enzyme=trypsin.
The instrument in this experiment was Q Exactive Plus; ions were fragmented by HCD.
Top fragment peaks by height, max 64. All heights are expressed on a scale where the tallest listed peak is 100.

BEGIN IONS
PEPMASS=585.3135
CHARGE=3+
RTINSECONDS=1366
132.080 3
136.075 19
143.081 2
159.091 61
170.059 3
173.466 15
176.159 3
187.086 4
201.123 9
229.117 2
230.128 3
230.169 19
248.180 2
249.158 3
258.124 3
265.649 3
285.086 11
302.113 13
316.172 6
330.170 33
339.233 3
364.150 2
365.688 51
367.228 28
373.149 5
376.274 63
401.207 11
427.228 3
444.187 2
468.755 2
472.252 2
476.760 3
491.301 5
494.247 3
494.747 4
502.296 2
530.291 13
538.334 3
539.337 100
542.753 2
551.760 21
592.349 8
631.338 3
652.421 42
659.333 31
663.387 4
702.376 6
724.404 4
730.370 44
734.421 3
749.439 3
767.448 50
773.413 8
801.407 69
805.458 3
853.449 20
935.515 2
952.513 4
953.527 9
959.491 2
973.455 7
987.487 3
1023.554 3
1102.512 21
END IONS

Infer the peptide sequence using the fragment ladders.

Since the precursor at m/z 585.3135 has charge 3+, its neutral mass is 1752.919 Da.

Reading from the C-terminal end, the y series starts at water plus a proton (19.018):
y1 376.274: +357.256 = K(+229.16)
y2 539.337: +163.063 = Y
y3 652.421: +113.084 = L/I
y4 767.448: +115.027 = D
y5 953.527: +186.079 = W
Between the last y ion and the whole peptide (MH+): 800.40 = a gap (residues unknown)

b series from the N-terminal end, starting value H+ (1.007):
b1 367.228: +366.221 = H with the terminal +229.16
b2 530.291: +163.063 = Y
b3 659.333: +129.042 = E
b4 730.370: +71.037 = A
b5 801.407: +71.037 = A
b6 987.487: +186.080 = W
b7 1102.512: +115.025 = D
Taking water and the last b ion from MH+ leaves 633.40 = a gap (residues unknown)

The spectrum matches [+229.1629]-HYEAAWDLYK[+229.1629], whose calculated mass is 1752.924 Da. Caveat: nothing in these steps tells L from I.

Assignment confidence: 0.99
Ion assignments:
539.34  y2
801.41  b5
376.27  y1
159.09  imm. W
365.69  b4 2+
767.45  y4
730.37  b4
652.42  y3
330.17  b3 2+
659.33  b3
367.23  b1
1102.51  b7
551.76  b7 2+
230.17  intact tag
136.08  imm. Y
302.11  internal WD
530.29  b2
401.21  b5 2+
953.53  y5
201.12  internal DL-CO
773.41  a5
702.38  a4
373.15  internal AWD
494.75  b6 2+ M+1
494.25  b6 2+
987.49  b6
265.65  b2 2+
230.13  internal AW-CO
258.12  internal AW
749.44  y4-H2O
339.23  a1
631.34  a3
364.15  internal YEA
502.30  a2
542.75  b7-H2O 2+
959.49  a6
468.76  y5-NH3 2+
935.52  y5-H2O
143.08  internal AA
229.12  internal DL
444.19  internal AAWD